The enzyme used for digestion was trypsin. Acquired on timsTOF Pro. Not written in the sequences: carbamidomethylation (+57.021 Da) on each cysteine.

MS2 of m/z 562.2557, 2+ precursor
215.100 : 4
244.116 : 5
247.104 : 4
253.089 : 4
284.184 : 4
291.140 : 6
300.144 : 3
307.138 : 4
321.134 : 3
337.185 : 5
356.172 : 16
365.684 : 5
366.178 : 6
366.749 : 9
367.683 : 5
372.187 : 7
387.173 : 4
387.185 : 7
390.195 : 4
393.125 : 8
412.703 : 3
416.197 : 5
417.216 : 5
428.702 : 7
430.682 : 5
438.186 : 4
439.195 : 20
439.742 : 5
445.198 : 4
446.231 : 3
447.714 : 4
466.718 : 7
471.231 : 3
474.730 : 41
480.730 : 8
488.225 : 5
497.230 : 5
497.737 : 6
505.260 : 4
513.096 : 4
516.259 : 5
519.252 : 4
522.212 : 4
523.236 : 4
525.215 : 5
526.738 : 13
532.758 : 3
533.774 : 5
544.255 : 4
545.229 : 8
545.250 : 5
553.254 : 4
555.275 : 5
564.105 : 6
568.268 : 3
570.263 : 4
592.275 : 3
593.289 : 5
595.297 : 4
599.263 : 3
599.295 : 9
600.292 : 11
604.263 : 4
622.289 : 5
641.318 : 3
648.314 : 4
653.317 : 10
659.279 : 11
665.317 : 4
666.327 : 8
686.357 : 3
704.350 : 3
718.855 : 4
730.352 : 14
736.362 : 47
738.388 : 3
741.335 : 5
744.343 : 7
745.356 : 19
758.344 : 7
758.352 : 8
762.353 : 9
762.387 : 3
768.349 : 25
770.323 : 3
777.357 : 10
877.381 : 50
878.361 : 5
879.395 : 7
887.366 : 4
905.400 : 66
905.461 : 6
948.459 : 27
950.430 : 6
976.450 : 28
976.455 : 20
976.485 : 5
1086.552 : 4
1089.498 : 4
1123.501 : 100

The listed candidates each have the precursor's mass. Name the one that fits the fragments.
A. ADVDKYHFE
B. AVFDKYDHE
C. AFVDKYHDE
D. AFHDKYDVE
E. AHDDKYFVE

AFHDKYDVE, option D. Totals of matched b and y ions: 2 for A, 2 for B, 3 for C, 11 for D and 4 for E.

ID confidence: 99%
Ion assignments: {"291.140": "b5-H2O^2", "356.172": "b3", "430.682": "b7-NH3^2", "439.195": "b7^2", "525.215": "y4", "526.738": "y8^2", "544.255": "int(HDKY)", "553.254": "precursor-H2O^2", "599.295": "b5", "653.317": "y5", "744.343": "b6-H2O", "762.353": "b6", "768.349": "y6", "877.381": "b7", "905.400": "y7", "948.459": "a8", "976.450": "b8", "1123.501": "precursor"}